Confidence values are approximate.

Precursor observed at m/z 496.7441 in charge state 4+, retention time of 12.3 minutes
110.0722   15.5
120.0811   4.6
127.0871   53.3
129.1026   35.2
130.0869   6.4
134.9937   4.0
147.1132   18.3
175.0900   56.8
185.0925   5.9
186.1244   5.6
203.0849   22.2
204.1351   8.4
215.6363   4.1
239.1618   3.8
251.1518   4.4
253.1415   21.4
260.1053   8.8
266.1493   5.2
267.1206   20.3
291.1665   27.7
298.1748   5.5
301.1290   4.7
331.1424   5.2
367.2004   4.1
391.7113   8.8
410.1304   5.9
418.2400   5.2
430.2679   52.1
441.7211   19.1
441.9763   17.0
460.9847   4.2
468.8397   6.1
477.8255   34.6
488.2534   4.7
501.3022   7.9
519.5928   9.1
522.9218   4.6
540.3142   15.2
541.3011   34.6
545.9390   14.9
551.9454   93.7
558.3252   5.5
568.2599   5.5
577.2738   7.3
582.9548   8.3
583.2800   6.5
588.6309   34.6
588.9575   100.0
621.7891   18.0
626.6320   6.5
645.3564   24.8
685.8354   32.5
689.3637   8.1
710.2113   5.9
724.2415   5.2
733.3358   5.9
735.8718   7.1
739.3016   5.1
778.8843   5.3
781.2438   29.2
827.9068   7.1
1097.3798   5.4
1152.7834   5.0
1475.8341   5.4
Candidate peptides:
* AMQPSVKDNSGSHGSPISGK, probability 98%
Mods: none | Formula: C81H134N26O30S | Calculated monoisotopic mass: 1982.9480 Da | Explained intensity: 40% | Bond coverage: 11 of 19 | Observed mass: 1982.947 Da | Order taken from the database: A1-M2, S5-V6, D8-S12, G14-S15, P16-I17
Peak assignments: [(147.1132, "y_1"), (204.1351, "y_2"), (291.1665, "y_3"), (501.3022, "y_5"), (251.1518, "y_5++"), (645.3564, "y_7"), (391.7113, "y_8++"), (621.7891, "y_13++"), (685.8354, "y_14++"), (778.8843, "y_16++"), (519.5928, "y_16+++"), (551.9454, "y_17+++"), (203.0849, "b_2"), (331.1424, "b_3"), (129.1026, "y_1-H2O"), (130.0869, "y_1-NH3"), (186.1244, "y_2-H2O"), (733.3358, "b_15-H2O++"), (175.0900, "a_2"), (298.1748, "internal-SPI"), (110.0722, "H immonium")]

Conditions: Source species: Homo sapiens. Fragmentation was done with HCD.